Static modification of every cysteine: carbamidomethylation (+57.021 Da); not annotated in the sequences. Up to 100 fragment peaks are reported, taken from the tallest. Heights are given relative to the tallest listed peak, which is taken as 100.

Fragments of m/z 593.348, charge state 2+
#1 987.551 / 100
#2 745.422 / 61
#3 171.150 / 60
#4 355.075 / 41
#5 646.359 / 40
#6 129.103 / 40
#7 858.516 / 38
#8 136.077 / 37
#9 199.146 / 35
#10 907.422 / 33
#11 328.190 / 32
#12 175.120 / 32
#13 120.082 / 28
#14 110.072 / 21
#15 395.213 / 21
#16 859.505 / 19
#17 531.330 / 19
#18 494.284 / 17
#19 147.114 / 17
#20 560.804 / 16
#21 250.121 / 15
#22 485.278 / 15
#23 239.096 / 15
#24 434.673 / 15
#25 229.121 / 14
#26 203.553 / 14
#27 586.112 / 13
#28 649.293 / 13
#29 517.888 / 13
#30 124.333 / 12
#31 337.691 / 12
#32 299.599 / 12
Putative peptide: VVEIVDEKVR (confidence 0.99)
Molecular formula: C52H92N14O17; Cleavages seen: 6 of 9; Protein's organism: Homo sapiens; Neutral mass: 1184.681 Da; Residues whose order the peaks leave open: E7-V9
Explained peaks: y1 = 175.12 | y4 = 531.33 | y5 = 646.36 | y6 = 745.42 | y7 = 858.52 | y8 = 987.55 | y8²⁺ = 494.28 | b2 = 199.15 | b3 = 328.19 | y8-H2O²⁺ = 485.28 | a2 = 171.15 | VE internal = 229.12

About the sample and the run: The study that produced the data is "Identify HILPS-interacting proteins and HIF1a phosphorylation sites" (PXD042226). Organism(s): Homo sapiens. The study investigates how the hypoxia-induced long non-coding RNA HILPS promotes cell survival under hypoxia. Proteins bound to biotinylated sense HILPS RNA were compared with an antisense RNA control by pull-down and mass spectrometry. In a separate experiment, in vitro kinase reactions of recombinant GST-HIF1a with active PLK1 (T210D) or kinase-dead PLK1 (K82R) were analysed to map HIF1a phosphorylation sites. Experimental condition: material: RNA pull-down eluate; treatment: bait: biotinylated sense HILPS RNA. Peptides were generated by digestion with trypsin. Instrument: Q Exactive (fragmentation by HCD).